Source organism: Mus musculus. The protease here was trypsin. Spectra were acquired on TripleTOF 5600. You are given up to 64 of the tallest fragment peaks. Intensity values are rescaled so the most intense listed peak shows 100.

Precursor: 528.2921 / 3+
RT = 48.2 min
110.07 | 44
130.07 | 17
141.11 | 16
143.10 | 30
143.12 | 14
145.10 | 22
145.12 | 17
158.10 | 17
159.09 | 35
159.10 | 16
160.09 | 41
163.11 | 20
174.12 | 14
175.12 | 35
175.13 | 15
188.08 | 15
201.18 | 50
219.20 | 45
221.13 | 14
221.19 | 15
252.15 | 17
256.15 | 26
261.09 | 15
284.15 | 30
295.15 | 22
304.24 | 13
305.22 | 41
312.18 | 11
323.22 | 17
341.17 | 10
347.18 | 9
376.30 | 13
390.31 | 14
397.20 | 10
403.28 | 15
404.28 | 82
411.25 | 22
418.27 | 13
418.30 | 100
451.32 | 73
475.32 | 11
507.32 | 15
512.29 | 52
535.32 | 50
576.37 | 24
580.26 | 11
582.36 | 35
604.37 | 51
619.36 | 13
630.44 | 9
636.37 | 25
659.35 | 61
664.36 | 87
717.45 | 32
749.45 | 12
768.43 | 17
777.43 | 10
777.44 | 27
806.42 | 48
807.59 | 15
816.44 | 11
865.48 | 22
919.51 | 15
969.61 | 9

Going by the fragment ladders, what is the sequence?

The neutral mass calculated from the precursor m/z 528.2921 and charge 3+ is 1581.854 Da.

The y ions, taken from the C-terminus, build up from water plus a proton (19.018):
y1 175.12: +156.10 = R
y3 411.25: +236.13 = a mass that would fit H + V
y4 512.29: +101.04 = T
y5 659.35: +147.06 = F
y6 806.42: +147.07 = F
y7 919.51: +113.09 = L/I
Step from the last y ion to MH+: 663.35 = residues not identified by this step

b ladder, read from the N-terminal end, beginning with a proton (1.007):
b1 404.28: +403.27 = V with the terminal +304.21
b2 535.32: +131.04 = M
b3 664.36: +129.04 = E
b4 777.44: +113.08 = L/I

These steps get as far as (itraq8)-VMELFFT[gap 236.13]R, leaving the gaps open. I and L are not distinguished.

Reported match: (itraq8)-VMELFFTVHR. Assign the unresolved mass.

236.13 = VH (calculated 236.127)
Peptide mass: 1581.864 Da (calculated).

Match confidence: high, 99%
Assignments: 175.12 y1, 411.25 y3, 512.29 y4, 659.35 y5, 806.42 y6, 919.51 y7, 404.28 b1, 535.32 b2, 664.36 b3, 777.44 b4, 295.15 y2-NH3, 507.32 a2, 636.37 a3, 749.45 a4, 110.07 immonium H